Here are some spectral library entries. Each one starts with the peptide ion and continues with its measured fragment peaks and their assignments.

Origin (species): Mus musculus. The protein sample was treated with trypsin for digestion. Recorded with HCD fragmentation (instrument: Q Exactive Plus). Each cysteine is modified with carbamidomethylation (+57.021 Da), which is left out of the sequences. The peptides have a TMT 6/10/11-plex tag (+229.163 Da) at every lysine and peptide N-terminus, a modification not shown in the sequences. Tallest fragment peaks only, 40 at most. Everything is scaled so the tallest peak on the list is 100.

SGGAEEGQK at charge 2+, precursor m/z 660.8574
107.967[28]
110.071[39]
136.075[10]
145.075[7]
158.963[10]
164.920[4]
173.149[8]
175.118[19]
176.159[10]
186.152[9]
188.159[8]
230.169[100] [whole tag]
262.183[4]
263.190[11]
285.172[22]
289.206[6] [a1]
317.201[14] [b1]
319.148[4]
376.274[22] [y1]
379.246[9]
431.243[4] [b3]
474.285[4] [a4]
502.280[4] [b4]
517.281[4]
547.325[18]
561.354[18] [y3]
628.254[7]
628.754[31]
629.328[4]
631.320[16] [b5]
651.852[12] [p-H2O++]
690.394[4] [y4]
746.400[4]
760.362[10] [b6]
945.441[8] [b8]
1004.516[7] [y8]
1091.547[9]
1162.584[10]
1163.585[25]
1165.592[27]
Confidence: 0.99

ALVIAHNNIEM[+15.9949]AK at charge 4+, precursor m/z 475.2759
102.055[17] [imm(E)]
110.071[100] [imm(H)]
120.080[19]
136.075[15]
175.118[25]
188.158[6]
195.075[8]
213.086[9]
229.092[7] [internal NN]
230.169[92] [whole tag]
248.179[34]
252.108[9] [internal HN]
265.677[13]
274.186[20]
301.205[14] [b1]
322.186[8] [internal IAH]
376.274[84] [y1]
386.257[6]
414.289[29] [b2]
417.771[23] [b6++]
447.311[63] [y2]
457.296[15]
473.326[7]
509.305[8]
513.358[39] [b3]
517.817[22]
523.302[8] [b8-NH3++]
529.315[9]
530.352[15]
531.814[71] [b8++]
565.846[7]
574.359[9]
580.367[10]
580.699[22]
588.355[11] [b9++]
594.344[6] [y3]
626.441[28] [b4]
652.877[9] [b10++]
676.346[10]
697.477[43] [b5]
Confidence: 0.99

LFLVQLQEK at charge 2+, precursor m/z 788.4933
109.076[9]
110.071[5]
120.081[14] [imm(F)]
159.091[9]
173.149[5]
175.119[4]
176.159[4]
188.159[6]
228.133[5] [internal VQ]
230.169[100] [whole tag]
233.164[4] [internal FL-CO]
248.180[17]
261.159[5] [internal FL]
315.258[23] [a1]
343.253[50] [b1]
376.274[29] [y1]
462.326[8] [a2]
490.321[41] [b2]
505.317[14] [y2]
572.297[9]
575.410[7] [a3]
603.405[36] [b3]
616.349[4] [y3-NH3]
633.375[16] [y3]
686.401[6]
702.472[22] [b4]
746.458[13] [y4]
779.982[5] [p-NH3++]
830.531[18] [b5]
857.490[7] [y5-NH3]
874.516[15] [y5]
899.451[4]
943.613[6] [b6]
973.583[13] [y6]
1023.516[6]
1071.669[4] [b7]
1086.669[7] [y7]
1233.738[10] [y8]
1417.858[5]
1418.857[9]
Confidence: 0.99

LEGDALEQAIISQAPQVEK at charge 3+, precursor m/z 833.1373
101.071[18] [imm(Q)]
102.055[17] [imm(E)]
136.075[32]
159.091[10]
169.097[10] [internal AP]
200.102[12] [internal QA]
207.112[13]
216.097[14] [internal SQ]
226.118[34] [internal PQ]
230.169[57] [whole tag]
235.107[10]
236.091[36]
240.097[27] [internal EQ-H2O]
243.133[11] [internal LE]
258.108[24] [internal EQ]
264.086[36]
287.134[9] [internal SQA]
376.274[77] [y1]
379.112[12]
414.735[21]
415.251[17] [y5++]
448.134[22]
479.257[38]
505.317[50] [y2]
543.286[14]
562.354[20]
578.804[48]
604.385[32] [y3]
633.390[23]
644.343[26] [b4]
715.378[64] [b5]
732.450[12] [y4]
828.463[67] [b6]
829.496[100] [y5]
900.531[21] [y6]
957.505[40] [b7]
1085.564[19] [b8]
1115.622[10] [y8]
1156.601[33] [b9]
1269.685[11] [b10]
Confidence: 0.90

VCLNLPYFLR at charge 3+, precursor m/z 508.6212
109.076[10]
110.071[19]
120.081[21] [imm(F)]
123.080[18]
133.085[13]
136.075[12] [imm(Y)]
137.026[12]
147.047[12]
175.096[11]
175.118[34] [y1]
185.080[12]
212.020[13]
213.111[19]
217.031[9]
230.169[46] [whole tag]
231.122[15]
233.127[19]
248.180[35]
261.122[20]
271.175[8] [y2-NH3]
280.189[33]
315.176[100]
317.122[13]
329.237[25] [b1]
343.252[13]
345.152[17]
346.265[11]
348.196[11] [y5++]
350.981[47]
359.168[54]
376.275[21]
398.258[10]
408.190[16] [internal PYF]
435.268[13] [y3]
448.340[73]
489.268[67] [b2]
598.332[23] [y4]
602.351[27] [b3]
695.385[59] [y5]
716.392[40] [b4]
Confidence: 0.99